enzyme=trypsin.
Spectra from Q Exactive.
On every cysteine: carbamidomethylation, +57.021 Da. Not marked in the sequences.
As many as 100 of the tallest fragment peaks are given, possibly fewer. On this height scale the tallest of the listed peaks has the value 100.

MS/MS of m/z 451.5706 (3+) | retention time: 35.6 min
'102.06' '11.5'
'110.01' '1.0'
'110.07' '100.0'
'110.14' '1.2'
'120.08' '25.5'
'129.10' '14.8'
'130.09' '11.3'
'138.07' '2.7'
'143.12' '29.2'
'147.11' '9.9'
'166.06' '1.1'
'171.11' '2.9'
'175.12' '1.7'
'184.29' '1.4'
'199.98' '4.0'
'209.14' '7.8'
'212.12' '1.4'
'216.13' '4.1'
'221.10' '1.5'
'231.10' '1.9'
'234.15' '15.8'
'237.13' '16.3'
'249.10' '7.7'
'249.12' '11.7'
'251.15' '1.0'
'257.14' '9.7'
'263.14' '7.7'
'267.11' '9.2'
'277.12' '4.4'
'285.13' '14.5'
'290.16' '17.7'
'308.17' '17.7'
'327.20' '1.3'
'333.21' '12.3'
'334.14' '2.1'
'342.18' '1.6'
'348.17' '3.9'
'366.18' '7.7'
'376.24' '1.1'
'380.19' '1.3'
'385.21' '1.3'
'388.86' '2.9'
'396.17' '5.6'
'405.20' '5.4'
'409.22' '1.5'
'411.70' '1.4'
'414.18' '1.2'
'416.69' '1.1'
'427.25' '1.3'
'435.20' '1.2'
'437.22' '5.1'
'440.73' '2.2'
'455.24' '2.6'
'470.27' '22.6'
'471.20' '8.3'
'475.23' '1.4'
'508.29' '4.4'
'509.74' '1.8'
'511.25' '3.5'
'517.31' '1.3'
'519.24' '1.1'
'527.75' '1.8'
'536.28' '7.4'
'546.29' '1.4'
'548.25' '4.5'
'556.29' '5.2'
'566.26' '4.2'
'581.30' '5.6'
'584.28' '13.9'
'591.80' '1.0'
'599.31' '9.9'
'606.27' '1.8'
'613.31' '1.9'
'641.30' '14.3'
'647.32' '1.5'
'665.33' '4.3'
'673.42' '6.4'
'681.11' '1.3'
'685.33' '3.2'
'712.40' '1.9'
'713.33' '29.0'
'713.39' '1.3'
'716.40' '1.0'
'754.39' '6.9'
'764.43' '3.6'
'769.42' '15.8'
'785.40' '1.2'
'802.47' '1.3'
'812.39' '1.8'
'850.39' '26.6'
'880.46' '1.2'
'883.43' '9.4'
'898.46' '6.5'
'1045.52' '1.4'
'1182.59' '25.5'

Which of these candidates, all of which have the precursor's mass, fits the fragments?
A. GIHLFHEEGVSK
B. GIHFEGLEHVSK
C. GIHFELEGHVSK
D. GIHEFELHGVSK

The answer is B. Count the b and y ions that match: 8 for A, 19 for B, 15 for C and 13 for D.

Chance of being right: 99%
Peak annotations: {"102.06": "Imm-E", "110.07": "Imm-H", "120.08": "Imm-F", "129.10": "y_1-H2O", "130.09": "y_1-NH3", "143.12": "a_2", "147.11": "y_1", "171.11": "b_2", "209.14": "int. HV-CO", "216.13": "y_2-H2O", "234.15": "y_2", "237.13": "int. HV", "249.10": "int. EH-H2O", "249.12": "int. FE-CO", "251.15": "int. IH", "257.14": "int. HF-CO", "267.11": "int. EH", "277.12": "int. FE", "285.13": "int. HF", "290.16": "b_3-H2O", "308.17": "b_3", "333.21": "y_3", "334.14": "int. FEG", "348.17": "int. EHV-H2O", "366.18": "int. EHV", "380.19": "int. LEH", "385.21": "y_7(2+)", "396.17": "int. HFE-H2O", "414.18": "int. HFE", "427.25": "a_4", "437.22": "int. GLEH", "440.73": "y_8-H2O(2+)", "455.24": "b_4", "470.27": "y_4", "471.20": "int. HFEG", "556.29": "a_5", "581.30": "y_5-H2O", "584.28": "b_5", "591.80": "y_10(2+)", "599.31": "y_5", "613.31": "a_6", "641.30": "b_6", "712.40": "y_6", "754.39": "b_7", "769.42": "y_7", "880.46": "y_8-H2O", "883.43": "b_8", "898.46": "y_8", "1045.52": "y_9", "1182.59": "y_10"}